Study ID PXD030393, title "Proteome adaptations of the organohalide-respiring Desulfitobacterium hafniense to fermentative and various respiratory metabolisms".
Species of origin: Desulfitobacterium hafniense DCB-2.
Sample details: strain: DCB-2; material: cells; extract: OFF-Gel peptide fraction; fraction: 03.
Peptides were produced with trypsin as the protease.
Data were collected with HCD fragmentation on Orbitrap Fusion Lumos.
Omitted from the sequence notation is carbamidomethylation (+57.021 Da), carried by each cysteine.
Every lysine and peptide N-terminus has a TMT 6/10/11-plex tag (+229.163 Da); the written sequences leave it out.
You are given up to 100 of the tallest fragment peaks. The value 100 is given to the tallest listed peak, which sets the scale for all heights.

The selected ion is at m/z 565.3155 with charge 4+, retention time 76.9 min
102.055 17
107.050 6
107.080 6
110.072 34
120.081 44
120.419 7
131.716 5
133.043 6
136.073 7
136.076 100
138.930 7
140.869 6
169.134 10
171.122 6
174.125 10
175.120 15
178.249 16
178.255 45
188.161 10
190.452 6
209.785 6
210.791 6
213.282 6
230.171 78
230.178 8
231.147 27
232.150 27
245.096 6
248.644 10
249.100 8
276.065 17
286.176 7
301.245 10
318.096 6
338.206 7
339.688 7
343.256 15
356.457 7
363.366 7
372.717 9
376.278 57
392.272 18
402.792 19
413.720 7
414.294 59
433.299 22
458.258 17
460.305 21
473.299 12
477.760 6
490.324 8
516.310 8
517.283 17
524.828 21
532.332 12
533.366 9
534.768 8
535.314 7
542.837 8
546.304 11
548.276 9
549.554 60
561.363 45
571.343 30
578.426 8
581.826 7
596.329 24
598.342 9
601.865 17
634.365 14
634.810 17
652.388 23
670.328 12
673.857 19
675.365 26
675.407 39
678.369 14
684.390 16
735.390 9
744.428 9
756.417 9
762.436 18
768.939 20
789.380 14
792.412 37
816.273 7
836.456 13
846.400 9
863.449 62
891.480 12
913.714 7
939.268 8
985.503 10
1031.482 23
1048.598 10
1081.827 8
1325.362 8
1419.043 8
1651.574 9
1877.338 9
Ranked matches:
1. LAFNSETAM[Oxidation]EDAKK (prob. 99%)
Explained intensity: 31%; Specificity: one end was not made by the enzyme
Interpreted peaks:
  230.171 whole tag
  414.294 b(2)
  376.278 y(1)
  561.363 b(3)
  120.081 imm(F)
  675.407 b(4)
  652.388 y(8)-CH4SO 2+
  524.828 y(5) 2+
  460.305 y(4) 2+
  402.792 y(3) 2+
  762.436 b(5)
  102.055 imm(E)
  684.390 y(8) 2+
  343.256 b(1)
  891.480 b(6)
  598.342 y(6) 2+
  744.428 b(5)-H2O
  533.366 a(3)
  516.310 y(5)-NH3 2+